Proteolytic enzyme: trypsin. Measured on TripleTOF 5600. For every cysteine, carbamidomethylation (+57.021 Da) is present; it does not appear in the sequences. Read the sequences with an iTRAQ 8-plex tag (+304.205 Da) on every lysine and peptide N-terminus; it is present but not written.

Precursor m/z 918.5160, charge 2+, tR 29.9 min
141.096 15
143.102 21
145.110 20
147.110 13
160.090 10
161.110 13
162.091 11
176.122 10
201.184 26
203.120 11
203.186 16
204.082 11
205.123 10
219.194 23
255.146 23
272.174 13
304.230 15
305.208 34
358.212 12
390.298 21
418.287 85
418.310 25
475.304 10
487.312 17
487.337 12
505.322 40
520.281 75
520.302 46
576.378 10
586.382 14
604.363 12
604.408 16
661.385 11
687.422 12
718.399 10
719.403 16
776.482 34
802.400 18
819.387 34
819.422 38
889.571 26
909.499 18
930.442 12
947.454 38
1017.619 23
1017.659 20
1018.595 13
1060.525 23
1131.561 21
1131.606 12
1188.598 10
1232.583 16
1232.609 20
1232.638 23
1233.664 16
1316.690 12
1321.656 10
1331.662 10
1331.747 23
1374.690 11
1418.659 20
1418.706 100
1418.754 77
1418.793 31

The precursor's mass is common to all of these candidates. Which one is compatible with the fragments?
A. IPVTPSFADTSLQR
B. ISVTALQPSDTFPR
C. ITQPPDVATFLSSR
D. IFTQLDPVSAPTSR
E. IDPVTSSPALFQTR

Best fit: B
The number of matched b and y ions is 2 for A, 13 for B, 1 for C, 1 for D and 1 for E.

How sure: 0.99
Peak annotations:
255.146 → y(2)-NH3+
272.174 → y(2)+
305.208 → cleaved tag
390.298 → a(1)+
418.287 → b(1)+
487.312 → b(2)-H2O+
505.322 → b(2)+
520.281 → y(4)+
586.382 → b(3)-H2O+
604.408 → b(3)+
687.422 → b(4)-H2O+
776.482 → b(5)+
819.387 → y(7)+
889.571 → b(6)+
909.499 → parent-H2O++
930.442 → y(8)-NH3+
947.454 → y(8)+
1017.619 → b(7)+
1060.525 → y(9)+
1131.561 → y(10)+
1232.638 → y(11)+
1331.662 → y(12)+
1418.706 → y(13)+